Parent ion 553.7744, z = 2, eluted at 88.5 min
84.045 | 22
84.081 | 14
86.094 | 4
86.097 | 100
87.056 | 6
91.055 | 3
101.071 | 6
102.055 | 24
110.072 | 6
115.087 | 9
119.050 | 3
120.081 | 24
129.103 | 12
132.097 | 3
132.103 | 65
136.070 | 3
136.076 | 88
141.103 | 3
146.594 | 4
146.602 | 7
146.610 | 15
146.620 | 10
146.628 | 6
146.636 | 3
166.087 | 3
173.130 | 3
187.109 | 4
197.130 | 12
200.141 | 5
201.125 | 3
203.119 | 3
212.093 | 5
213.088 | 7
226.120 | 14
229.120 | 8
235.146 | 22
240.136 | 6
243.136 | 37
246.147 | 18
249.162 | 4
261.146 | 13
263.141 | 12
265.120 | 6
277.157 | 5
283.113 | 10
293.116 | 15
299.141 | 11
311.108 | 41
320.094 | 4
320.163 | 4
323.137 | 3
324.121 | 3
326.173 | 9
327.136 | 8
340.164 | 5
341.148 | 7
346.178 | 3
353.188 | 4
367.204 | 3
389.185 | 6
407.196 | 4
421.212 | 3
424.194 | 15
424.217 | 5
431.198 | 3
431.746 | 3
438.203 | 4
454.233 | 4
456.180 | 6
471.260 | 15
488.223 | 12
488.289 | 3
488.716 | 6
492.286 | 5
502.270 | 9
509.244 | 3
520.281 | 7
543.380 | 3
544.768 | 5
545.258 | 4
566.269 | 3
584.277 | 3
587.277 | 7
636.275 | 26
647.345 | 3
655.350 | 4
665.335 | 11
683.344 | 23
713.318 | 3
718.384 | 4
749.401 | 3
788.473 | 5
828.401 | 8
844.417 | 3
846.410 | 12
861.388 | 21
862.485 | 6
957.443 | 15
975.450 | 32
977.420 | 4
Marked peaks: 132.103 [y1 +L], 261.146 [y2 +E], 587.277 [y4 +YY], 844.417 [y7 +GSI], 263.141 [b2 +YV], 320.163 [b3 +G], 407.196 [b4 +S], 520.281 [b5 +I], 683.344 [b6 +Y], 846.410 [b7 +Y], 975.450 [b8 +E], 243.136 [y2-H2O], 389.185 [b4-H2O], 502.270 [b5-H2O], 665.335 [b6-H2O], 828.401 [b7-H2O], 957.443 [b8-H2O], 235.146 [a2], 492.286 [a5], 655.350 [a6], 544.768 [parent-H2O²⁺], 173.130 [internal SI-CO], 201.125 [internal SI], 249.162 [internal IY-CO], 265.120 [internal YE-CO], 277.157 [internal IY], 293.116 [internal YE], 299.141 [internal YY-CO], 327.136 [internal YY], 421.212 [internal GSIY], 456.180 [internal YYE], 84.045 [Imm-E-H2O], 86.097 [Imm-L/I], 102.055 [Imm-E], 136.076 [Imm-Y]
Possible identities: {"YVGSIYYEL": 0.99}
Molecular formula: C54H75N9O16
Theoretical neutral mass: 1105.5332 Da
Backbone bonds with an ion: 7 of 8
Taxon: Homo sapiens
Precursor neutral mass: 1105.534 Da

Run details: Organism of origin: Homo sapiens. Recorded for this sample: run type: fraction series; strain: SK-N-MC expressing HLA-A*02:01; material: cells; health: Ewing sarcoma; treatment: interferon gamma; dose: 100 IU/mL; time: 24 h; extract: HLA class I peptides (bb7.2 immunoprecipitation); fraction: 6. Protease: none. Acquisition: HCD on Orbitrap Fusion.